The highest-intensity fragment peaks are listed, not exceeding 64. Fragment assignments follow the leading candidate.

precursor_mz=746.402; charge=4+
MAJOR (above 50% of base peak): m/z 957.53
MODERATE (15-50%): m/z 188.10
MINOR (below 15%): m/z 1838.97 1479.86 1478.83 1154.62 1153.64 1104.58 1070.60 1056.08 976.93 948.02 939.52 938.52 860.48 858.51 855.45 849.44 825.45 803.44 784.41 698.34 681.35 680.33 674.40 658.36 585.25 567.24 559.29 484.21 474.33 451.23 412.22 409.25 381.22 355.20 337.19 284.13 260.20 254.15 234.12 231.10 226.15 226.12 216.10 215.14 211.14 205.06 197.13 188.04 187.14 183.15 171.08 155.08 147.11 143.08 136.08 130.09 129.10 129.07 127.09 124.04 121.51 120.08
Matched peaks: y1 +K at 147.11, y2 +L at 260.20, y3++ +I at 187.14, y4 +T at 474.33, y6 +AE at 674.40, y7 +E at 803.44, y8 +G at 860.48, y9 +P at 957.53, y10 +L at 1070.60, y14 at 1478.83, y19++ at 948.02, b2 +NT at 216.10, y1-H2O at 129.10, y1-NH3 at 130.09, y9-H2O at 939.52, b5-H2O at 451.23, b9-H2O at 855.45, a2 at 188.10, internal PG-CO at 127.09, internal AG at 129.07, internal PG at 155.08, internal PL-CO at 183.15, internal TI-H2O at 197.13, internal PL at 211.14, internal TI at 215.14, internal KP at 226.15, internal ET at 231.10, internal PGV at 254.15, internal PGE at 284.13, internal TPGV at 355.20, internal PTPL at 409.25, internal PGVTG at 412.22, internal PGVTGF at 559.29, internal PGEAET at 585.25, imm. F at 120.08
Ranked matches:
1. NTPGVTGFVGSAGSGSKPTPLLPGEAETILK | high, 90%
Molecular formula: C132H216N34O44 | Share of listed intensity explained: 76% | Bond coverage: 12 of 30 | From protein: Transcription termination/antitermination protein NusG (nusG, Q06795) | Position in protein: 81-111 | Taxon: Bacillus subtilis | Order taken from the database: N1-T2, P3-A12, G13-K17, P18-L21, A26-E27

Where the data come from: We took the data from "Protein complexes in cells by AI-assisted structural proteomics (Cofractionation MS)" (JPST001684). Sample from Bacillus subtilis subsp. subtilis str. 168. The sample: strain: 168. The protein sample was treated with trypsin for digestion. These spectra were measured on Q Exactive.